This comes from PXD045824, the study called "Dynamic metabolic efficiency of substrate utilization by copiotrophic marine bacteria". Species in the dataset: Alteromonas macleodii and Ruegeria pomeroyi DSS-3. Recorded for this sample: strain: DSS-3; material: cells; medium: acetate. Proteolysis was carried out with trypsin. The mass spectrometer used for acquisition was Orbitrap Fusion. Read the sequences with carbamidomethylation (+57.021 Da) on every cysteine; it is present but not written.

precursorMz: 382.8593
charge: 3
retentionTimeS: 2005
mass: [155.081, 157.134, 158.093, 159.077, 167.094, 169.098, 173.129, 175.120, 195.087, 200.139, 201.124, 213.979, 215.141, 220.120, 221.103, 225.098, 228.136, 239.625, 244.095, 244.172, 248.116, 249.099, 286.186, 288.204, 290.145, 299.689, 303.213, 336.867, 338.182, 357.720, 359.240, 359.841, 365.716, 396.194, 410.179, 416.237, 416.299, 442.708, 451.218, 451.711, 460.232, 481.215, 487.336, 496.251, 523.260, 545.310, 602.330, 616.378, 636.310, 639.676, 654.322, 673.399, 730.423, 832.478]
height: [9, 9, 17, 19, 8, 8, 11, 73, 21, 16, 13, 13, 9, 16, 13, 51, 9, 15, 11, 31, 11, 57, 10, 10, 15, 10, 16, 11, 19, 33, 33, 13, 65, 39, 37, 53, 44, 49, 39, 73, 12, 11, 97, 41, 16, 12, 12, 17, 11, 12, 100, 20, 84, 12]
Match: GGLQHGTGTYR - 0.99
Modified residues: none; Formula: C48H75N17O16; Theoretical neutral mass: 1145.5578 Da; Matched intensity: 33%; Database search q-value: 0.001; From protein: MORN repeat protein (SPO0425, Q5LWB7)
Assignments:
- 158.093: y1-NH3
- 175.120: y1
- 200.139: a3
- 220.120: y3(2+)
- 228.136: b3
- 239.625: y4-H2O(2+)
- 290.145: y5-H2O(2+)
- 338.182: y2
- 396.194: y7(2+)
- 451.218: y8-H2O(2+)
- 451.711: y8-NH3(2+)
- 496.251: y4
- 636.310: y6-H2O
- 654.322: y6